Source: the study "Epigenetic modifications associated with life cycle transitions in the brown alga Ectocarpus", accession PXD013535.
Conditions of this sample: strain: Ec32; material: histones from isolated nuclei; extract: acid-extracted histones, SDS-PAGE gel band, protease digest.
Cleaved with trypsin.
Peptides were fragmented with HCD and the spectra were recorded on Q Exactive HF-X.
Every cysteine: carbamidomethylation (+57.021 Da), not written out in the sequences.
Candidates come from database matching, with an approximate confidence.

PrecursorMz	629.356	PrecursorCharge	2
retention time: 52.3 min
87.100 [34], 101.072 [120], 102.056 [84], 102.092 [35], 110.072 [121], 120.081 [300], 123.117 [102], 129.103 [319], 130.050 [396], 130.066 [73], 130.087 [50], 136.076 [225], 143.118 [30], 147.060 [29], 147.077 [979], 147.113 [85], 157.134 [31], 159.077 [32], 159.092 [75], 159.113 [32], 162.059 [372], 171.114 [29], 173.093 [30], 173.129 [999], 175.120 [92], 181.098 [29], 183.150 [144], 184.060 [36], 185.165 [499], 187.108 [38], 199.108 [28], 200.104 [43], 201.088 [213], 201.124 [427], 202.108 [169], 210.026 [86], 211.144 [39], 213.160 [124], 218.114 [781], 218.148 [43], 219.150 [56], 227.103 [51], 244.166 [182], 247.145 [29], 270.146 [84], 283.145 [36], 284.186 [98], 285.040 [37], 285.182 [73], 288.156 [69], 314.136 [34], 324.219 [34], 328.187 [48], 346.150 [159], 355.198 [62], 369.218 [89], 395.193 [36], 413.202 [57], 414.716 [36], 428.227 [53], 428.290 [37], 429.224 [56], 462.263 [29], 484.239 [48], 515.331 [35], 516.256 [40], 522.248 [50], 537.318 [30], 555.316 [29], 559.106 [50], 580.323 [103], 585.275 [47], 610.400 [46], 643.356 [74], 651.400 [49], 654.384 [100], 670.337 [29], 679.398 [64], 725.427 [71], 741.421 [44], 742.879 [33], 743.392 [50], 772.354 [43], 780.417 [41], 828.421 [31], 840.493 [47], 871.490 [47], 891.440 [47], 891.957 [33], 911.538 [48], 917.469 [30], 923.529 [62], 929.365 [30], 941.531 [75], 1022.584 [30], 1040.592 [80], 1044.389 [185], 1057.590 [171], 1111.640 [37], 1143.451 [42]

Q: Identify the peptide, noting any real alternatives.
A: TVSVKLPESVAQ 99%

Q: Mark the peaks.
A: imm. Q = 101.07 | imm. E = 102.06 | y1-17 = 130.05 | int. VA-28 = 143.12 | y1 = 147.08 | int. VS-28 = 159.11 | int. VA = 171.11 | a2 = 173.13 | int. LP-28 = 183.15 | int. VS = 187.11 | int. PE-28 = 199.11 | y2-18 = 200.10 | y2-17 = 201.09 | b2 = 201.12 | int. LP = 211.14 | y2 = 218.11 | int. PE = 227.10 | b3-18 = 270.15 | b3 = 288.16 | int. PES = 314.14 | b4-18 = 369.22 | int. PESV = 413.20 | int. SVKL = 428.29 | b9-18^2+ = 462.26 | int. PESVA = 484.24 | b6-18 = 610.40 | y7 = 743.39 | y8 = 871.49 | b9-18 = 923.53 | b9 = 941.53 | b10-18 = 1022.58 | b10 = 1040.59 | y10 = 1057.59 | b11 = 1111.64

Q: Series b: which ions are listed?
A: b2, b3, b9, b10 and b11.